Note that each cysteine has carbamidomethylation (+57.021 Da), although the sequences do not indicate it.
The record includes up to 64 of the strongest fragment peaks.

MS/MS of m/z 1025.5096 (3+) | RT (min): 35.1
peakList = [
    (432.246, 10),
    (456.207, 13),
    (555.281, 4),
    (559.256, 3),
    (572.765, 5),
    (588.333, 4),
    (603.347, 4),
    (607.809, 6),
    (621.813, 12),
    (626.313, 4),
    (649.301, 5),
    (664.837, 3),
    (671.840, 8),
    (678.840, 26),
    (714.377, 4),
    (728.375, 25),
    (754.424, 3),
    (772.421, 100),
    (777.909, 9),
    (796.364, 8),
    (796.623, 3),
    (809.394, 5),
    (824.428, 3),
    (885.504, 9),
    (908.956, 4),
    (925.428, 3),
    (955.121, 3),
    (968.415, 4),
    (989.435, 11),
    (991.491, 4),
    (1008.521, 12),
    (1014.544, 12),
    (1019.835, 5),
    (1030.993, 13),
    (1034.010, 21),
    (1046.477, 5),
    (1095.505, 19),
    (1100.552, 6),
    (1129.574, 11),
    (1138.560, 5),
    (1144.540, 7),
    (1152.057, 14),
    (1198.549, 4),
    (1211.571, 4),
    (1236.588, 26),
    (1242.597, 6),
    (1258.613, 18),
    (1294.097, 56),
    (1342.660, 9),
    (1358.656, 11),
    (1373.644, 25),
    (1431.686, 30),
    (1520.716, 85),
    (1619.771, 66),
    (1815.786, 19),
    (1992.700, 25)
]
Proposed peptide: IVFKN[Deamidated]NAGYPHNVVFDEDEIPSGVDVAK
Conf.: 0.98
Competing matches: nothing close
Molecular formula: C139H208N34O45
Calculated mass: 3073.5033 Da
Precursor error: +1.2 ppm
Intensity explained: 78%
Cleavages seen: 16 of 27
Labelled peaks: 432.246 = y4, 588.333 = y6, 772.421 = y8, 885.504 = y9, 1014.544 = y10, 1129.574 = y11, 1258.613 = y12, 1373.644 = y13, 1520.716 = y14, 1619.771 = y15, 1034.010 = y19^2+, 1236.588 = y23^2+, 1294.097 = y24^2+, 1431.686 = y26^2+, 603.347 = b5, 1008.521 = b9, 621.813 = b11^2+, 678.840 = b12^2+, 728.375 = b13^2+, 777.909 = b14^2+, 908.956 = b16^2+, 1030.993 = b18^2+, 1095.505 = b19^2+, 1152.057 = b20^2+, 991.491 = b9-NH3, 1019.835 = p-NH3^3+, 456.207 = internal-PSGVD, 555.281 = internal-PSGVDV

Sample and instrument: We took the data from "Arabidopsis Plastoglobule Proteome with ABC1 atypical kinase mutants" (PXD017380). Taxon: Arabidopsis thaliana. Conditions of this sample: strain: Col-0; time: 2.5 weeks growth; medium: soil, 16 hour photoperiod. Protease for the digest: trypsin. The peptides were measured on Q Exactive.